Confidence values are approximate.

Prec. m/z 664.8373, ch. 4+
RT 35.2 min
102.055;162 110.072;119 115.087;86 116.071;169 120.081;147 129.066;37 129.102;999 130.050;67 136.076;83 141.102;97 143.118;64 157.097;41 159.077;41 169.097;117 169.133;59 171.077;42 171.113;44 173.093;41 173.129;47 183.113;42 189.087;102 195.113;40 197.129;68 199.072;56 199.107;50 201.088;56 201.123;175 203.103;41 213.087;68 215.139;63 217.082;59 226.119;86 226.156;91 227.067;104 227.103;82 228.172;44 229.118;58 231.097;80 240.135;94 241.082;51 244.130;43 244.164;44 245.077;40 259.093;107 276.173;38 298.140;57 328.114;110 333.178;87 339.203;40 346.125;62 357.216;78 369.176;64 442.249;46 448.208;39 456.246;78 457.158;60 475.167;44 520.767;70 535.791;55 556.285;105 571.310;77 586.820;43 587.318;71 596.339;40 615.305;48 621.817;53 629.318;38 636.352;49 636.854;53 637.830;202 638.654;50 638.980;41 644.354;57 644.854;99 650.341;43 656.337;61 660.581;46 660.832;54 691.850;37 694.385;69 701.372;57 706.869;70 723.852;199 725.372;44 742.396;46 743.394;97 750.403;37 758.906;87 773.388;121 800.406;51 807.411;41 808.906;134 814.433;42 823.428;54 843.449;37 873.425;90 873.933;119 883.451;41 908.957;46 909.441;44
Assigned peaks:
333.178 y3
448.208 y4
637.830 y10++
723.852 y12++
773.388 y13++
808.906 y14++
873.425 y15++
908.957 y16++
638.654 y17+++
800.406 y21+++
357.216 b3
743.394 b6
456.246 b8++
520.767 b9++
556.285 b10++
691.850 b13++
656.337 b17+++
535.791 y9-H2O++
629.318 y10-NH3++
240.135 b2-H2O
339.203 b3-H2O
596.339 b5-H2O
725.372 b6-H2O
823.428 b7-NH3
660.581 prec-NH3++++
298.140 EPA internal
369.176 PAEA internal
102.055 E immonium
660.832 prec-NH3++++ isotope
873.933 y15++ isotope
Ranked matches: {"KEVKEEPAEAVGDWRKNIEDKAD": "secure, 99%"}
PTMs: none | Chemical formula: C114H182N32O41 | Theoretical neutral mass: 2655.3140 Da | Error: +2.3 ppm | Bond coverage: 12 of 22 | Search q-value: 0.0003 | Source protein: Troponin I (B9VJM2) | Protein positions: 141-163

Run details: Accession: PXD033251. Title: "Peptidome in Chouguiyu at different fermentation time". The sample is from Siniperca chuatsi. Recorded for this sample: material: fermented fish (Chouguiyu); treatment: spontaneous fermentation; time: 8 days fermentation; extract: peptide extract (0.01 M HCl, ethanol deproteinised). Peptides analyzed as is, no protease digest. Which instrument and fragmentation? Q Exactive HF and HCD.